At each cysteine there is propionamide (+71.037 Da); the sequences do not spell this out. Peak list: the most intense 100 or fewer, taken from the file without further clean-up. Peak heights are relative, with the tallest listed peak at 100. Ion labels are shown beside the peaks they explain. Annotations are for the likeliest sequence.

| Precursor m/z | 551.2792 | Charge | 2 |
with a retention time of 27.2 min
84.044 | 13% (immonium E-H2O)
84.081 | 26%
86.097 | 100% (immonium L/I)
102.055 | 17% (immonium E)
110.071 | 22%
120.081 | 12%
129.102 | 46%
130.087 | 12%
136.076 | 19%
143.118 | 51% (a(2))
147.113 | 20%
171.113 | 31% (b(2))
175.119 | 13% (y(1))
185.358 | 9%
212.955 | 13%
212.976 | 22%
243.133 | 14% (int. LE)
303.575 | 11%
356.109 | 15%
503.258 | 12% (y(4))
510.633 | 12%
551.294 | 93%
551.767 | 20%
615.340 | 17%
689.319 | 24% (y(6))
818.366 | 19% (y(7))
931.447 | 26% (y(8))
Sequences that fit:
#1 AVLEDAEAQR - 0.99
Molecular formula: C45H76N14O18
Mass error: -2.1 ppm
Bond coverage: 5 of 9
Protein match: Cytoplasmic 60S subunit biogenesis factor ZNF622 (ZNF622, F1N194)
Location: 47-56
Organism: Bos taurus
Stretches of unproven order: A1-V2, D5-A6, E7-Q9

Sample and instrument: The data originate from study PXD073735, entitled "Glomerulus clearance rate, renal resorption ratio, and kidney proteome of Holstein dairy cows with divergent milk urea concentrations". Sample species: Bos taurus. Digestion was done with trypsin. Instrument for these spectra: Q Exactive HF.